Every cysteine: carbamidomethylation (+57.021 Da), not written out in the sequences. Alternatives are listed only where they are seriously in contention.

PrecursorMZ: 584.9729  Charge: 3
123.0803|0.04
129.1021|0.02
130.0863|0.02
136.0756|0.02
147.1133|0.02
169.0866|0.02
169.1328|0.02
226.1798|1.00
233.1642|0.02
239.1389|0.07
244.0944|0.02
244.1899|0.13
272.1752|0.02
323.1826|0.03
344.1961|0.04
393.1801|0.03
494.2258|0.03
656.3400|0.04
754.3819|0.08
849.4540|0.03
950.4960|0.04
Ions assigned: {"129.1021": "y1-18", "130.0863": "y1-17", "147.1133": "y1", "272.1752": "a2", "393.1801": "y3", "494.2258": "y4", "656.3400": "b5", "754.3819": "y6", "950.4960": "y8"}
Proposed peptide: WLLNEFPVFITMDK, 0.90
Precursor mass error: +0.7 ppm; Share of listed intensity explained: 17%; Bond coverage: 6 of 13; Protein match: Contactin-1 (Cntn1, P12960); Position in protein: 172-185; Species: Mus musculus; Order taken from the database: W1-E5, P7-V8, F9-I10, M12-D13

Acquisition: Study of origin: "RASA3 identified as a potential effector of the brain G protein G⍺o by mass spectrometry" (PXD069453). The biological source of the sample is Mus musculus. Conditions of this sample: material: whole brain lysate immunoprecipitate; treatment: anti-Gαo IP, GTPγS; dose: 100 µM nucleotide; extract: gel plug in-gel tryptic digest. Protein cleavage by trypsin. Acquired on Q Exactive Plus.